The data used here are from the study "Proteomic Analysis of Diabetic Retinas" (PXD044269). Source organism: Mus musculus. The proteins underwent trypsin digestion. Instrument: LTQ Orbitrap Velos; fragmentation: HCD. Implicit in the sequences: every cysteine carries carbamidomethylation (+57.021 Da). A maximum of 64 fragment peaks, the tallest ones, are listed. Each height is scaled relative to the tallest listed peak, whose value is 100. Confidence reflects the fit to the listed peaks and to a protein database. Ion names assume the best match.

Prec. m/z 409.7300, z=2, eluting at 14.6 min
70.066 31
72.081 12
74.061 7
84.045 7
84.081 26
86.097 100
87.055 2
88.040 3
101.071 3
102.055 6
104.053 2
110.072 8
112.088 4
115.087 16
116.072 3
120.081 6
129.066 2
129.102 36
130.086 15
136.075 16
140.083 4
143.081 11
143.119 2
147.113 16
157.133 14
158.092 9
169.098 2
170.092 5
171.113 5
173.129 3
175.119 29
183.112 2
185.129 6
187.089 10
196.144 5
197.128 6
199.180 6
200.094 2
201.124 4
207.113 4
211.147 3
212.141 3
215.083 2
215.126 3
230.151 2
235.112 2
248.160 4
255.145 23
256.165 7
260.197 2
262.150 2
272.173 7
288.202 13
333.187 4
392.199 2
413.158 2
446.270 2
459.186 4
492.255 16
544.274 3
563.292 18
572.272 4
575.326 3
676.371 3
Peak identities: 175.12 y1, 272.17 y2, 492.26 y4, 563.29 y5, 676.37 y6, 143.08 b2, 256.17 b3, 158.09 y1-NH3, 255.15 y2-NH3, 115.09 a2, 101.07 internal-AG-CO, 129.07 internal-AG, 157.13 internal-AL-CO, 185.13 internal-AL, 70.07 immonium P, 86.10 immonium L/I, 112.09 immonium R-NH3, 136.08 immonium Y
Possible peptides:
1. AALAGYPR 0.98
Modified residues: none
Chemical formula: C37H59N11O10
Precursor mass error: +1.0 ppm
Bond coverage: 5 of 7
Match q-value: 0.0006
Protein: Platelet-activating factor acetylhydrolase IB subunit alpha1 (Pafah1b3, Q61205)
Protein positions: 162-169
Protein's organism: Mus musculus
Neutral mass: 817.445 Da